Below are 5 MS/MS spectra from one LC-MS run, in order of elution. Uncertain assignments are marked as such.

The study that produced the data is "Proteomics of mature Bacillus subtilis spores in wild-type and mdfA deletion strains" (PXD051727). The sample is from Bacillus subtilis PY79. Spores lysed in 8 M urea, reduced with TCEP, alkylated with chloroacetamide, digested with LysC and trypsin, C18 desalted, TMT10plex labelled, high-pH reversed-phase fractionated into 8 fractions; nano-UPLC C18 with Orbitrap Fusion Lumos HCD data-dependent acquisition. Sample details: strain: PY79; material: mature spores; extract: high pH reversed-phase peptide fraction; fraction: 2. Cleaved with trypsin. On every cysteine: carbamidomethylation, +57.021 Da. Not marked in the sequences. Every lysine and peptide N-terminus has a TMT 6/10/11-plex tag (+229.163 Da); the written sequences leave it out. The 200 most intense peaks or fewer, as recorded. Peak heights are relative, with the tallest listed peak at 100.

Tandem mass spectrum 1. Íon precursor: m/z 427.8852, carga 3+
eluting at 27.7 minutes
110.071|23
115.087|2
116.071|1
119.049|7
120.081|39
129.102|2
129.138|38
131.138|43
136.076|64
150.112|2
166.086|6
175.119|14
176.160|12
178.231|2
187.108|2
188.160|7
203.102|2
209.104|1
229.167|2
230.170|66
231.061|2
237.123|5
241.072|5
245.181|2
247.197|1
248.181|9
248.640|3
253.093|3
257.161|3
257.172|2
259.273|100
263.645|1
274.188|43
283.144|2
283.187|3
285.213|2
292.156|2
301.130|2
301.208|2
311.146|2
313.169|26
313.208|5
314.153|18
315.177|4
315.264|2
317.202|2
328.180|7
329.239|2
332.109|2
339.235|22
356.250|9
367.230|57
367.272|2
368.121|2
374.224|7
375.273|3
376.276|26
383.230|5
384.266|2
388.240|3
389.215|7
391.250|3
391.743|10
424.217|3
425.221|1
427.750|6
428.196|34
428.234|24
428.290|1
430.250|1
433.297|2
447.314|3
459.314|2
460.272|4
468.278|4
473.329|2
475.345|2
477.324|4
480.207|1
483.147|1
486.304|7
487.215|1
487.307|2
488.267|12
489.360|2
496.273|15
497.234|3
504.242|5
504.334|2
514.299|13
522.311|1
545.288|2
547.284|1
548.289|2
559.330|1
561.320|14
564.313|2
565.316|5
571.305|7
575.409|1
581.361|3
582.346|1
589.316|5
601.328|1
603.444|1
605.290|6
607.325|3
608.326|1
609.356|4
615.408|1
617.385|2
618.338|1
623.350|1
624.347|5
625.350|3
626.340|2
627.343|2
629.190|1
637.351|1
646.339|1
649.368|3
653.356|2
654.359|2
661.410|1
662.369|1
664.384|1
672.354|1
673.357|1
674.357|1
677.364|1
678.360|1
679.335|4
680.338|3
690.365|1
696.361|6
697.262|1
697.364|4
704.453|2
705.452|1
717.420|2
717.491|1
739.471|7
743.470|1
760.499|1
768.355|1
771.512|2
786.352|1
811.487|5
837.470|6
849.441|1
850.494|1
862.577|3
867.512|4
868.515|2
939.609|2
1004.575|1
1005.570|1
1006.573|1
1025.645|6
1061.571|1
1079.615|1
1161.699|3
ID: HFYTN[Deamidated]DVR
How sure: 99%
Elemental formula: C55[13C]4H85N14[15N]O17
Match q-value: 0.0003
Labelled peaks: [(110.071, "immonium H"), (120.081, "immonium F"), (129.138, "tag reporter"), (131.138, "tag reporter"), (136.076, "immonium Y"), (175.119, "y_1"), (230.170, "intact tag"), (257.161, "y_2-NH3"), (274.188, "y_2"), (332.109, "int(TN[Deamidated]D)"), (339.235, "a_1"), (367.230, "b_1"), (389.215, "y_3"), (486.304, "a_2"), (487.215, "y_4-NH3"), (487.307, "a_2 13C"), (504.242, "y_4"), (514.299, "b_2"), (605.290, "y_5"), (649.368, "a_3"), (677.364, "b_3"), (768.355, "y_6")]

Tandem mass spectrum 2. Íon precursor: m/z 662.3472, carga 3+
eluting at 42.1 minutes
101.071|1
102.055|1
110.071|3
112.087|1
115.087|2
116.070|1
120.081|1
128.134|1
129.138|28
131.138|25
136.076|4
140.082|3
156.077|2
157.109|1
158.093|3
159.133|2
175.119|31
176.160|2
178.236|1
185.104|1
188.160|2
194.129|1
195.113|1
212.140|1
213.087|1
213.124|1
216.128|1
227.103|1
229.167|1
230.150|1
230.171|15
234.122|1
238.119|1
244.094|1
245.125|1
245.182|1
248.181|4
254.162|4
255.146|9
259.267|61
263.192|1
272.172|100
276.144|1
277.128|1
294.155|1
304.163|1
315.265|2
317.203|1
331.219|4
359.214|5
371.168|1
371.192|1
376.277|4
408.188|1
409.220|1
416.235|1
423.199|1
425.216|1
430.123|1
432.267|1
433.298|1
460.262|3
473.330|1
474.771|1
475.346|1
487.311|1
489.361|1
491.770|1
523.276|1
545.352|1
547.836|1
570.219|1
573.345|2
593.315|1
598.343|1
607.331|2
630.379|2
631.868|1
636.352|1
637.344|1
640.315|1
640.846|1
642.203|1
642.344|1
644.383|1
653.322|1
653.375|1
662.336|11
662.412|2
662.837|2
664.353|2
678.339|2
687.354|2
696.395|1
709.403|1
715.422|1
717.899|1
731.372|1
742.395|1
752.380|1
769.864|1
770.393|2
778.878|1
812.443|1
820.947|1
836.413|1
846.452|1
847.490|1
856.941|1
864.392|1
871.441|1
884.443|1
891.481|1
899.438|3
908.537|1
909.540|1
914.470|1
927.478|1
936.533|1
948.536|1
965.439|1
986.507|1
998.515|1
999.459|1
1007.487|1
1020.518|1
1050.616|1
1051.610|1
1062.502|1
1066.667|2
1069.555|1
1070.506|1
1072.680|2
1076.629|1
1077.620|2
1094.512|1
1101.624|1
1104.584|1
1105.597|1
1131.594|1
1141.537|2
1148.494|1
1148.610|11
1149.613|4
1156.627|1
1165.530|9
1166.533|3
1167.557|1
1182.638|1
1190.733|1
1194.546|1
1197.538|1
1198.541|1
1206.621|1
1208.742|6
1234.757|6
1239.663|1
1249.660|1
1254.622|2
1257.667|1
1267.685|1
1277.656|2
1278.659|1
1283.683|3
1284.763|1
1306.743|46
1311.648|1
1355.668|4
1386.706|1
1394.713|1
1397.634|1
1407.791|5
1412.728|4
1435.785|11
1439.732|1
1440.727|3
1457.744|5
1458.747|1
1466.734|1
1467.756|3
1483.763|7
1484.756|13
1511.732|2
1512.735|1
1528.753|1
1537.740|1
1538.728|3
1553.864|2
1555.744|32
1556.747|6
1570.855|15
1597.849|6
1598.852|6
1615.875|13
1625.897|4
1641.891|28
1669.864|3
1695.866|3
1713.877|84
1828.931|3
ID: ETLAAKPDEYDPR and a sodium ion in place of a proton (+21.982 Da), position not fixed by the fragments
How sure: 90%
Labelled peaks: [(102.055, "immonium E"), (112.087, "immonium R-NH3"), (128.134, "tag reporter"), (129.138, "tag reporter"), (131.138, "tag reporter"), (136.076, "immonium Y"), (157.109, "y_1-H2O"), (158.093, "y_1-NH3"), (175.119, "y_1"), (213.087, "int(DP)"), (230.171, "intact tag"), (254.162, "y_2-H2O"), (255.146, "y_2-NH3"), (272.172, "y_2"), (331.219, "a_1"), (359.214, "b_1"), (430.123, "int(D[Cation:Na]EY)"), (432.267, "a_2"), (460.262, "b_2"), (545.352, "a_3"), (573.345, "b_3"), (642.203, "int(PD[Cation:Na]EYD)"), (644.383, "b_4"), (715.422, "b_5"), (1072.680, "b_6"), (1306.743, "b_8"), (1407.791, "a_9"), (1435.785, "b_9"), (1695.866, "b_11-H2O"), (1713.877, "b_11")]

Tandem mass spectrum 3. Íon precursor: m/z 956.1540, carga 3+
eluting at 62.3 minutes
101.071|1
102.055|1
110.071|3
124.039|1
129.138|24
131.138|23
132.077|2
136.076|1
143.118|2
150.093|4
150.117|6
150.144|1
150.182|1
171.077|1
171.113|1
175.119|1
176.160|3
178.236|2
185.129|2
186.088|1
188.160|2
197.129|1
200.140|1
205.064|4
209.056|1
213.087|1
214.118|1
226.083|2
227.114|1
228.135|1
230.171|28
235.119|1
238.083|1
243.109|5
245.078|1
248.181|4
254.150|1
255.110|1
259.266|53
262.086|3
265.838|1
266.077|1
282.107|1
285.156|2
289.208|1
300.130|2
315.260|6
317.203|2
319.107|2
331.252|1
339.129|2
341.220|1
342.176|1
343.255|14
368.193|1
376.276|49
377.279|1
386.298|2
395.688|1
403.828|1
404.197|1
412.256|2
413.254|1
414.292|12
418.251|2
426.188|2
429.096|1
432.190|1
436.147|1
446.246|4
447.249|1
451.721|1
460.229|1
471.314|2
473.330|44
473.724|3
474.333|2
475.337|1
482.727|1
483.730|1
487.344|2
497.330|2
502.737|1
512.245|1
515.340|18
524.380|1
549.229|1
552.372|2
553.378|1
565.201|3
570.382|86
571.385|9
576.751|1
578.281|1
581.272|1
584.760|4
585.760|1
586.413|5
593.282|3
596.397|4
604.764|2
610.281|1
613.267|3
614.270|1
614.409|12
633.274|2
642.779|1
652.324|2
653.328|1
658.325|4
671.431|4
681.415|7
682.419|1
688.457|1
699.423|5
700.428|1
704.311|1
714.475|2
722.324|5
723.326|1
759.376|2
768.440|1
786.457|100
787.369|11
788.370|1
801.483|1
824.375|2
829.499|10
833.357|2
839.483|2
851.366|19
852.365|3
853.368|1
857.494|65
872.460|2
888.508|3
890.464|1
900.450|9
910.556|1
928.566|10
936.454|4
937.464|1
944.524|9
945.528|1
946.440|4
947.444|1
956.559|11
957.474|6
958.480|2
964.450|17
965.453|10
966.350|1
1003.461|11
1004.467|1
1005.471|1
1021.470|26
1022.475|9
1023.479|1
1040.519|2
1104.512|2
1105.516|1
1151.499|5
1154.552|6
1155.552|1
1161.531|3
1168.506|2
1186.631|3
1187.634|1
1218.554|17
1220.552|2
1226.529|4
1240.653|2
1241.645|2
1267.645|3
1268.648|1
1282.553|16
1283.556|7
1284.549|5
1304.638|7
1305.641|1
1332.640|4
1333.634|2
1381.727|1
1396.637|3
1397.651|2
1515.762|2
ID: SEM[Oxidation]EELGMGGILAVN[Deamidated]Q[Deamidated]GSTELPK
How sure: 50%
Lower-ranked matches: SEM[Oxidation]EELGMGGILAVN[Deamidated]QGSTELPK with an M+1 precursor, 20%; SEM[Oxidation]EELGMGGILAVNQ[Deamidated]GSTELPK with an M+1 precursor, 5%; none of these, 25%
Either deamidation, or the instrument picked a heavier isotope.
Labelled peaks (best match): [(102.055, "immonium E"), (129.138, "tag reporter"), (131.138, "tag reporter"), (228.135, "int(GGI)"), (230.171, "intact tag"), (289.208, "a_1"), (317.203, "b_1"), (341.220, "int(GGIL)"), (376.276, "y_1"), (377.279, "y_1 13C"), (418.251, "a_2"), (446.246, "b_2"), (447.249, "b_2 13C"), (473.330, "y_2"), (474.333, "y_2 13C"), (475.337, "y_2 13C2"), (586.413, "y_3"), (593.282, "b_3"), (658.325, "b_4-CH4SO"), (704.311, "b_4-H2O"), (722.324, "b_4"), (723.326, "b_4 13C"), (787.369, "b_5-CH4SO"), (788.370, "b_5-CH4SO 13C"), (833.357, "b_5-H2O"), (851.366, "b_5"), (852.365, "b_5 13C"), (853.368, "b_5 13C2"), (900.450, "b_6-CH4SO"), (936.454, "a_6"), (937.464, "a_6 13C"), (946.440, "b_6-H2O"), (947.444, "b_6-H2O 13C"), (957.474, "b_7-CH4SO"), (958.480, "b_7-CH4SO 13C"), (964.450, "b_6"), (965.453, "b_6 13C"), (1003.461, "b_7-H2O"), (1004.467, "b_7-H2O 13C"), (1021.470, "b_7"), (1022.475, "b_7 13C"), (1023.479, "b_7 13C2")]

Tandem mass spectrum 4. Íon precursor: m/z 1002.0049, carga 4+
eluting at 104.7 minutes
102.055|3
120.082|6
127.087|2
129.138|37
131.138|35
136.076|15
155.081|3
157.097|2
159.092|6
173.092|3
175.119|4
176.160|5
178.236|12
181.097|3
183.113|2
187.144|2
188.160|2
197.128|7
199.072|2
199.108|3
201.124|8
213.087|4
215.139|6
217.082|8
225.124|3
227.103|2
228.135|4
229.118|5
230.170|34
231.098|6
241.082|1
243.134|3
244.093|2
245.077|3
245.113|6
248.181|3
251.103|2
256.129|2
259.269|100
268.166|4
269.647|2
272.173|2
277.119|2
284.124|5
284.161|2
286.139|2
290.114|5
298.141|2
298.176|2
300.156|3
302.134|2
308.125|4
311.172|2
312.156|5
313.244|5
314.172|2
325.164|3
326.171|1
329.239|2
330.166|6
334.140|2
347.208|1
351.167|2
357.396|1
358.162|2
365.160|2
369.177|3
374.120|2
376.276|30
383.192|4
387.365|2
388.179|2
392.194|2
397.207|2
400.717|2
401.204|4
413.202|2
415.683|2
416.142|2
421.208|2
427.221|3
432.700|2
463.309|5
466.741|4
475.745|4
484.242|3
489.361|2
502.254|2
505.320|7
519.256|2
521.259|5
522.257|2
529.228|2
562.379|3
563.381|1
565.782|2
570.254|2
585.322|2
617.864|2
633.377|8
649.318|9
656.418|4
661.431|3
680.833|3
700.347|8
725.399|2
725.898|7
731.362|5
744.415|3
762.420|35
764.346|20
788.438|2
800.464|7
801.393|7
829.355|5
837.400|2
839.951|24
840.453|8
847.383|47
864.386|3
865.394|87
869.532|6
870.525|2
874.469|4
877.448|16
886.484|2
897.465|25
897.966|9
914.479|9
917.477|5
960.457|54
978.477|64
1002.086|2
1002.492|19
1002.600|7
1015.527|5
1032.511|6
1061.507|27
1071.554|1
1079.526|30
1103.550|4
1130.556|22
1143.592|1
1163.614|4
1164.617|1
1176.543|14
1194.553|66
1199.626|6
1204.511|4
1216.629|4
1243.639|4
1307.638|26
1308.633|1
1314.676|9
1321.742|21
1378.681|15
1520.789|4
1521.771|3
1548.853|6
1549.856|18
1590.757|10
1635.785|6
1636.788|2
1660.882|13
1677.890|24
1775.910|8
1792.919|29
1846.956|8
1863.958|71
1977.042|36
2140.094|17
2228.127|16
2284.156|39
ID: GM[Oxidation]SQDTITDLATEIGSYLANEVESKN[Deamidated]EQEK
How sure: 99%
Elemental formula: C161[13C]12H281N38[15N]3O64S
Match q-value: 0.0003
Labelled peaks: [(102.055, "immonium E"), (129.138, "tag reporter"), (131.138, "tag reporter"), (136.076, "immonium Y"), (155.081, "int(AT-H2O)"), (173.092, "int(AT)"), (187.144, "int(TI-CO)"), (197.128, "int(TI-H2O)"), (199.072, "int(DT-H2O)"), (201.124, "int(DL-CO)"), (213.087, "int(TE-H2O)"), (215.139, "int(TI)"), (217.082, "int(DT)"), (225.124, "int(EI-H2O)"), (229.118, "int(DL)"), (230.170, "intact tag"), (231.098, "int(TE)"), (243.134, "int(EI)"), (244.093, "int(QD)"), (245.077, "int(N[Deamidated]E)"), (251.103, "int(SY)"), (284.124, "int(ATE-H2O)"), (290.114, "int(GSY-H2O)"), (300.156, "int(DLA)"), (302.134, "int(ATE)"), (308.125, "int(GSY)"), (312.156, "int(DTI-H2O)"), (330.166, "int(DTI)"), (358.162, "int(EVE)"), (376.276, "y_1"), (401.204, "int(TDLA)"), (421.208, "int(IGSY)"), (505.320, "y_2"), (521.259, "b_3"), (585.322, "b_4-CH4SO"), (633.377, "y_3"), (649.318, "b_4"), (700.347, "b_5-CH4SO"), (725.898, "y_8++"), (744.415, "y_4-H2O"), (762.420, "y_4"), (764.346, "b_5"), (801.393, "b_6-CH4SO"), (837.400, "a_6"), (839.951, "y_10++"), (840.453, "y_10++ 13C"), (847.383, "b_6-H2O"), (865.394, "b_6"), (877.448, "y_5"), (914.479, "b_7-CH4SO"), (978.477, "b_7"), (1015.527, "b_8-CH4SO"), (1061.507, "b_8-H2O"), (1079.526, "b_8"), (1130.556, "b_9-CH4SO"), (1176.543, "b_9-H2O"), (1194.553, "b_9"), (1243.639, "b_10-CH4SO"), (1307.638, "b_10"), (1308.633, "b_10 13C"), (1314.676, "b_11-CH4SO"), (1321.742, "y_7"), (1378.681, "b_11"), (1549.856, "y_9"), (1590.757, "b_13-H2O"), (1660.882, "y_10-H2O"), (1775.910, "y_11-NH3"), (1846.956, "y_12-NH3"), (1863.958, "y_12"), (1977.042, "y_13"), (2284.156, "y_16")]

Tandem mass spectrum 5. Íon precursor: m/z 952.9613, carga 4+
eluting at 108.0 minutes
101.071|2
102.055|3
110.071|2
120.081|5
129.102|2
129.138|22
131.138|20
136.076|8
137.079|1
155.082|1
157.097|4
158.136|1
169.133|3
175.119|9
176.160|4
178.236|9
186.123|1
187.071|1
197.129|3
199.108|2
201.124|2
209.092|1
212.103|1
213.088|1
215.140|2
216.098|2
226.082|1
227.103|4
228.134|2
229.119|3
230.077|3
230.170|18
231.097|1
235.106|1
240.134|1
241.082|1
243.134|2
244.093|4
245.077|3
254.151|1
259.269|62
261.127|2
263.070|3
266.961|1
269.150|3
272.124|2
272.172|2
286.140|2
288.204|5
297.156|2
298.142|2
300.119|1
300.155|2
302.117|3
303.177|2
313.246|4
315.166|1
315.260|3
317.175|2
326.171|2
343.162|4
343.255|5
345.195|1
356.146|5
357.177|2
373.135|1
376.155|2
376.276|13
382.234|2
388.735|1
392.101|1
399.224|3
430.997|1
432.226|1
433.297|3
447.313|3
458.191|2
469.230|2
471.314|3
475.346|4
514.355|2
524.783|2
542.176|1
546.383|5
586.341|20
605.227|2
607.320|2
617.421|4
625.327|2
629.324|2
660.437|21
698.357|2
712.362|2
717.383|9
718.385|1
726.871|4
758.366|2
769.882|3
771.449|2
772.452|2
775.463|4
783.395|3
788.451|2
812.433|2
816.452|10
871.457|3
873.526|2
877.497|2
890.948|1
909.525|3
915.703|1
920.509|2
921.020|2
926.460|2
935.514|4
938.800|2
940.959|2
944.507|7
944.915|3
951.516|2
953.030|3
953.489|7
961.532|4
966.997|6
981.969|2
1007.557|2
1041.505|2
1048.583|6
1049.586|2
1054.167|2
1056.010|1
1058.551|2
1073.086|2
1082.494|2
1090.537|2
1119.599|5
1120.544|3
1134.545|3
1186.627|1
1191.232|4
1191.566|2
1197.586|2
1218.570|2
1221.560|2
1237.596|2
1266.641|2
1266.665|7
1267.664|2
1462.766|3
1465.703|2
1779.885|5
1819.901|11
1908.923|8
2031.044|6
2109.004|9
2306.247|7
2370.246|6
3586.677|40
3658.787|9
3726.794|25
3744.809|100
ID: LQDMVQNTIENIEEAEASM[Oxidation]EFASGEDKQR plus a sodium ion in place of a proton (+21.982 Da), site not determined
How sure: 90%
Labelled peaks: [(101.071, "immonium Q"), (102.055, "immonium E"), (120.081, "immonium F"), (129.138, "tag reporter"), (131.138, "tag reporter"), (175.119, "y_1"), (216.098, "int(ASG)"), (230.170, "intact tag"), (272.124, "int(AEA)"), (303.177, "y_2"), (315.260, "a_1"), (343.255, "b_1"), (357.177, "int(NIE)"), (471.314, "b_2"), (524.783, "y_7++"), (586.341, "b_3"), (625.327, "y_9-NH3++"), (660.437, "y_3"), (698.357, "y_10++"), (717.383, "b_4"), (718.385, "b_4 13C"), (775.463, "y_4"), (788.451, "a_5"), (816.452, "b_5"), (944.507, "b_6"), (961.532, "y_6"), (1058.551, "b_7"), (1119.599, "y_8"), (1266.665, "y_9"), (1267.664, "y_9 13C"), (1779.885, "b_13"), (1908.923, "b_14"), (2109.004, "b_16")]